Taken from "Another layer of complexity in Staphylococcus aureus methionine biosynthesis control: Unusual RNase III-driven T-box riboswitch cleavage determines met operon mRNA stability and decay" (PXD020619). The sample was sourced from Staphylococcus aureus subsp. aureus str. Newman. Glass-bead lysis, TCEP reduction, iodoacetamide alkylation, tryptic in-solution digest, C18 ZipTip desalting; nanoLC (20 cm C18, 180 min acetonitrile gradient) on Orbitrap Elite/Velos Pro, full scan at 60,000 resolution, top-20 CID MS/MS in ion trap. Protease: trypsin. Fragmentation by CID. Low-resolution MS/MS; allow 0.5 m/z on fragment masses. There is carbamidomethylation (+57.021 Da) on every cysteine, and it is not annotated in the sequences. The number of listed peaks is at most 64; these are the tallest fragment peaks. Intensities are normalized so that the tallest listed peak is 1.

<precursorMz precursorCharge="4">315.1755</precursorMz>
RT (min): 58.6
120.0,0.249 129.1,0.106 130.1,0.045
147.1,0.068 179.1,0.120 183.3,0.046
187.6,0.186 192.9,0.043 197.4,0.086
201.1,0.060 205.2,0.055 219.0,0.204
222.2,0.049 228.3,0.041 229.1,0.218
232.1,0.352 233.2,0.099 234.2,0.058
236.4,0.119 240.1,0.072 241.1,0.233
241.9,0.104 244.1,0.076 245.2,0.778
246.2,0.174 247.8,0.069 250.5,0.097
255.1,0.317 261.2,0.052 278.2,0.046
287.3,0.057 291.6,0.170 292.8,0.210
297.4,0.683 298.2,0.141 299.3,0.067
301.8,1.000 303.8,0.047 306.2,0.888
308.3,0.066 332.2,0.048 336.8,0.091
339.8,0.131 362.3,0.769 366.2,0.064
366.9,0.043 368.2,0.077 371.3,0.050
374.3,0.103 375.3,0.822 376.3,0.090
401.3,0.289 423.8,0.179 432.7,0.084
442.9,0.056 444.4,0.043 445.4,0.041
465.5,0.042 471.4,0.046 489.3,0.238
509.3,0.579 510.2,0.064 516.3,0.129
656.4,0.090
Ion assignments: 374.3: y3; 187.6: y3^2+; 489.3: y4; 245.2: y4^2+; 444.4: y8^2+; 509.3: y9^2+; 371.3: b3; 229.1: y2-17
Best candidate: QLEVLVSDQAR
ID confidence: highly likely, 85%
Other candidates: other (less likely, 15%)
Modifications: none
Monoisotopic mass: 1256.6725 Da
Mass error: +0.3 ppm
Bond coverage: 4 of 10
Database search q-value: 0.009
Observed mass: 1256.673 Da
Residues the ladder does not order: Q1-L2, V4-S7, Q9-R11